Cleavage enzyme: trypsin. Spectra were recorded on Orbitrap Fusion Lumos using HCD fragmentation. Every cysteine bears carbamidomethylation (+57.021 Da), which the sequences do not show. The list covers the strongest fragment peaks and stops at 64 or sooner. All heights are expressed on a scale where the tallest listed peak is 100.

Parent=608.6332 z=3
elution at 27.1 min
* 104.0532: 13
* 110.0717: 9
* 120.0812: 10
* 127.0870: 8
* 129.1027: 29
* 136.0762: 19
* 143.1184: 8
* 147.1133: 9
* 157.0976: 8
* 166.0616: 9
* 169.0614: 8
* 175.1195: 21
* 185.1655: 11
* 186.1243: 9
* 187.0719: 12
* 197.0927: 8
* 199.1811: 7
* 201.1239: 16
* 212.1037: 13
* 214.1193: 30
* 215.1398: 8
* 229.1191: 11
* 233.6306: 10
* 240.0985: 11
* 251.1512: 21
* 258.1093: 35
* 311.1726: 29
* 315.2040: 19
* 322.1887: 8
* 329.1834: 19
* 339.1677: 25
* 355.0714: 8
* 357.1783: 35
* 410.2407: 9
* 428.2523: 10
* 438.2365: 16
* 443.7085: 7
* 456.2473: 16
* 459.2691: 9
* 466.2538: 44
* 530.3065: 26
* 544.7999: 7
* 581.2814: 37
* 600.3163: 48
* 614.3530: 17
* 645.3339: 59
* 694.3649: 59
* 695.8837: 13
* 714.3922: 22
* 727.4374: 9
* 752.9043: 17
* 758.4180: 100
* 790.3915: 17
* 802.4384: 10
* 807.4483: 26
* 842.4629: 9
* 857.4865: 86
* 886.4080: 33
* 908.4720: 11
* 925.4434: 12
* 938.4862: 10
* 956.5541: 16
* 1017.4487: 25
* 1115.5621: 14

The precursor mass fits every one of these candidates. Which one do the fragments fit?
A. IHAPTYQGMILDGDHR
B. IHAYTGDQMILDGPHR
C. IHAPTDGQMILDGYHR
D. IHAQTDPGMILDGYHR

Best fit: B
Matching the b and y ions to the spectrum gives 3 for A, 12 for B, 3 for C and 3 for D.

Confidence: firm, 99%
Explained peaks:
175.1195 y1
466.2538 y4
233.6306 y4^2+
581.2814 y5
694.3649 y6
807.4483 y7
938.4862 y8
251.1512 b2
322.1887 b3
886.4080 b8
443.7085 b8^2+
1017.4487 b9
104.0532 immonium M
110.0717 immonium H
136.0762 immonium Y